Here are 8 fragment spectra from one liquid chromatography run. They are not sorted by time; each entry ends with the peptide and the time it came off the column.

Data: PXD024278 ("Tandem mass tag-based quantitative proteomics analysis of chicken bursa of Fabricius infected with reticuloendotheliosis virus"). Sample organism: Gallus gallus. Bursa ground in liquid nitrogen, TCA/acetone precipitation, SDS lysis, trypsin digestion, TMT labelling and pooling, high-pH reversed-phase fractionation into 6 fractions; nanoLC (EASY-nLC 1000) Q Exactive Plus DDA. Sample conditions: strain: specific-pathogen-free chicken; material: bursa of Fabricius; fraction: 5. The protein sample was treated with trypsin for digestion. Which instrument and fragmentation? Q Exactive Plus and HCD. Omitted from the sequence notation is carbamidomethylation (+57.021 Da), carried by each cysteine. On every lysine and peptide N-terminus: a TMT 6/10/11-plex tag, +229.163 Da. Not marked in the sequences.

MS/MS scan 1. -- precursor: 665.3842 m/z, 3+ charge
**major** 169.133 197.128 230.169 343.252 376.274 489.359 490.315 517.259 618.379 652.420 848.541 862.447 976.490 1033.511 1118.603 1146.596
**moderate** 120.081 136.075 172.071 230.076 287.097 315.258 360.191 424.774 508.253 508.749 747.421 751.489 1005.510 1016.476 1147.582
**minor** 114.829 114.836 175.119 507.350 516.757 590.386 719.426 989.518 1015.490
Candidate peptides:
  LFQEDNGLPVYLK | firm
Fragment matches: Imm-F 120.081, Imm-Y 136.075, internal PV-CO 169.133, internal NG 172.071, internal PV 197.128, internal DN 230.076, tag ion 230.169, internal DNG 287.097, a1 315.258, b1 343.252, internal PVY 360.191, y1 376.274, y5++ 424.774, y2 489.359, a3 590.386, b3 618.379, y3 652.420, a4 719.426, b4 747.421, y4 751.489, y5 848.541, b5 862.447, b6 976.490, a7 1005.510, b7-NH3 1016.476, b7 1033.511, a8 1118.603, b8 1146.596
Eluted at 31.9 min

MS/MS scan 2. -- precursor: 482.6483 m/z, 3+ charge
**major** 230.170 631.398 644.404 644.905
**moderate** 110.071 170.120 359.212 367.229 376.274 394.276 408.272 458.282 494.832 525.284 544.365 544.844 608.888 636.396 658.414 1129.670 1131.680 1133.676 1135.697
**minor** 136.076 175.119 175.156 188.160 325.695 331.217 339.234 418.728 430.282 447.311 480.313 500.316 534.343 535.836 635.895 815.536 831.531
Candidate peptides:
  EVKPSAK | firm
Fragment matches: tag ion 230.170, a1 331.217, b1 359.212, y1 376.274, b3++ 408.272, a2 430.282, y2 447.311, b2 458.282, y5++ 494.832, b5++ 500.316, y3 534.343, b6++ 535.836, y6++ 544.365, y4 631.398, b3 815.536
Eluted at 12.0 min

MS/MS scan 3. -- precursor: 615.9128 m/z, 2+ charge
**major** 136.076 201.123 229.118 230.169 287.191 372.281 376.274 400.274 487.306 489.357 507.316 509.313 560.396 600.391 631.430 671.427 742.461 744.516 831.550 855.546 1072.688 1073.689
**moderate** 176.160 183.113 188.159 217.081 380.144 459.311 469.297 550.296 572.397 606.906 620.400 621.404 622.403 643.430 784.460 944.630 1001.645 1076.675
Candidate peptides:
  GLSLAALK | firm
Fragment matches: internal LS-H2O 183.113, internal LS 201.123, tag ion 230.169, b1 287.191, a2 372.281, y1 376.274, b2 400.274, a3 459.311, b3-H2O 469.297, b3 487.306, y2 489.357, y3 560.396, a4 572.397, b4 600.391, prec-H2O++ 606.906, y4 631.430, a5 643.430, b5 671.427, b6 742.461, y5 744.516, y6 831.550, b7 855.546, y7 944.630
Eluted at 27.8 min

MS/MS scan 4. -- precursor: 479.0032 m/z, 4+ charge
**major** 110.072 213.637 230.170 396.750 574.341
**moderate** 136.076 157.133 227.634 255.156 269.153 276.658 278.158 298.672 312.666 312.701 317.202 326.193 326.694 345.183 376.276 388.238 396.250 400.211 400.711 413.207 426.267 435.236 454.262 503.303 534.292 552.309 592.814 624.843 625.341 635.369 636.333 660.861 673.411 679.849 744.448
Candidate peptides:
  SHTSSNYDPYRK | firm
Fragment matches: Imm-H 110.072, Imm-Y 136.076, b2++ 227.634, tag ion 230.170, b3-H2O++ 269.153, b3++ 278.158, b4-H2O++ 312.666, b1 317.202, y1 376.276, y4-NH3++ 388.238, y4++ 396.750, b6-H2O++ 413.207, a2 426.267, b2 454.262, y7++ 592.814, y8++ 636.333, y9++ 679.849
Eluted at 9.7 min

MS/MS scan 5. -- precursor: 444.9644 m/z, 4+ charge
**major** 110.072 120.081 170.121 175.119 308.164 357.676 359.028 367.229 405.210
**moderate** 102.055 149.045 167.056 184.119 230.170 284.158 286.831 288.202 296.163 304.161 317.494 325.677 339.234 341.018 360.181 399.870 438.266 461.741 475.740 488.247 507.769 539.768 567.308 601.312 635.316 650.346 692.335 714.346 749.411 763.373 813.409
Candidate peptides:
  HAEM(ox)VHAGFM(ox)TER | firm
Fragment matches: Imm-E 102.055, Imm-H 110.072, Imm-F 120.081, y1 175.119, b1++ 184.119, tag ion 230.170, b3++ 284.158, y2 304.161, b6+++ 317.494, a1 339.234, b4++ 357.676, b8+++ 360.181, b1 367.229, y3 405.210, b2 438.266, b6++ 475.740, y4-CH4SO 488.247, b8++ 539.768, b3 567.308, y5-CH4SO 635.316, b4-CH4SO 650.346, y6-CH4SO 692.335, b4 714.346, b5-CH4SO 749.411, y7-CH4SO 763.373, b5 813.409
Eluted at 9.0 min

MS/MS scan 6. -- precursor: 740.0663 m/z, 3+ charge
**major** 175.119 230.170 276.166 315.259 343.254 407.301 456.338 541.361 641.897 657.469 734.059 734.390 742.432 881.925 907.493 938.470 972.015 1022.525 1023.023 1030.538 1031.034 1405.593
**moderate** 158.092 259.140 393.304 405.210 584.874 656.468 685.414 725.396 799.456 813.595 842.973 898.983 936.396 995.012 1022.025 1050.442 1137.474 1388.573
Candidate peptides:
  LIKPGNSNSNNSEETR | firm
Fragment matches: y1-NH3 158.092, y1 175.119, tag ion 230.170, y2-NH3 259.140, y2 276.166, a1 315.259, b1 343.254, y3 405.210, b3++ 407.301, b2 456.338, b6++ 541.361, b7++ 584.874, b8++ 641.897, b9++ 685.414, prec-H2O+++ 734.059, prec-NH3+++ 734.390, b10++ 742.432, b11++ 799.456, b3 813.595, b12++ 842.973, y14++ 881.925, b13-NH3++ 898.983, b13++ 907.493, y8 936.396, y15++ 938.470, b14++ 972.015, y9 1050.442, y10 1137.474, y13-NH3 1388.573, y13 1405.593
Eluted at 14.4 min

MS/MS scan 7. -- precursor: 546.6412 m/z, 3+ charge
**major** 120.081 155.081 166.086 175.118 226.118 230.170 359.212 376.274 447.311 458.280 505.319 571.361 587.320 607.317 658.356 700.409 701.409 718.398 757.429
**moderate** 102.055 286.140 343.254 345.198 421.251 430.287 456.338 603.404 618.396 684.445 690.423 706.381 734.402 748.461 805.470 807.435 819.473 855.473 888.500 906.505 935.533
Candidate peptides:
  EVPYLTVADFVR | firm
Fragment matches: Imm-E 102.055, Imm-F 120.081, y1 175.118, tag ion 230.170, internal VAD 286.140, b1 359.212, y3 421.251, a2 430.287, b2 458.280, y5 607.317, y6 706.381, b4 718.398, y7 807.435
Eluted at 32.5 min

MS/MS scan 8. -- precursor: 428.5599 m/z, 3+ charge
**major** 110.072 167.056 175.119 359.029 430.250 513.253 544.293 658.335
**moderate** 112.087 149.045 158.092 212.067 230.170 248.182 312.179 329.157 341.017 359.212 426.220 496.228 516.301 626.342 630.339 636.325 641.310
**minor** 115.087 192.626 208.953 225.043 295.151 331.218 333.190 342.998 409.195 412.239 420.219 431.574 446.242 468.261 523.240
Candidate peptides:
  EANNISNHR | firm
Fragment matches: Imm-H 110.072, Imm-R-NH3 112.087, y1-NH3 158.092, y1 175.119, tag ion 230.170, y2-NH3 295.151, y2 312.179, a1 331.218, b1 359.212, y3-NH3 409.195, b2-H2O 412.239, y3 426.220, b2 430.250, y4-NH3 496.228, y4 513.253, a3 516.301, b3 544.293, y5 626.342, a4 630.339, b4-NH3 641.310, b4 658.335
Eluted at 6.8 min